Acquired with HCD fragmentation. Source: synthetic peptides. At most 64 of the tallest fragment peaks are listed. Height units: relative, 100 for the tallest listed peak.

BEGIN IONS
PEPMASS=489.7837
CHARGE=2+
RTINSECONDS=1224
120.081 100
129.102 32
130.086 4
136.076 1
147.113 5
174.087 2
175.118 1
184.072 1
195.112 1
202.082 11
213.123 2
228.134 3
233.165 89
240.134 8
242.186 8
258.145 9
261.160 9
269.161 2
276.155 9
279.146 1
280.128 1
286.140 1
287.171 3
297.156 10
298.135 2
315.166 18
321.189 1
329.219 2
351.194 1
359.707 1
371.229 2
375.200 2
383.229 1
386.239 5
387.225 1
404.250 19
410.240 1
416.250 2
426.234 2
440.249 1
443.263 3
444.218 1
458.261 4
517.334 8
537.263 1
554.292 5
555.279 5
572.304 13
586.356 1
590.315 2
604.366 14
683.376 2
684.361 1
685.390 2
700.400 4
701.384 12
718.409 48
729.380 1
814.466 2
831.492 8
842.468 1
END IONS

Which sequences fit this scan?
FINSLKEK 99%

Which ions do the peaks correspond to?
147.113 y1, 276.155 y2, 404.250 y3, 517.334 y4, 604.366 y5, 718.409 y6, 359.707 y6++, 831.492 y7, 416.250 y7++, 261.160 b2, 375.200 b3, 129.102 y1-H2O, 130.086 y1-NH3, 258.145 y2-H2O, 386.239 y3-H2O, 387.225 y3-NH3, 586.356 y5-H2O, 700.400 y6-H2O, 701.384 y6-NH3, 351.194 y6-NH3++, 814.466 y7-NH3, 233.165 a2, 174.087 NS-CO internal, 184.072 NS-H2O internal, 202.082 NS internal, 228.134 IN internal, 242.186 LK internal, 297.156 INS-H2O internal, 315.166 INS internal, 329.219 SLK internal, 371.229 LKE internal, 443.263 NSLK internal, 458.261 SLKE internal, 120.081 imm(F)

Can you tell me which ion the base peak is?
For m/z 120.081, the assignment is imm(F): the immonium ion of phenylalanine.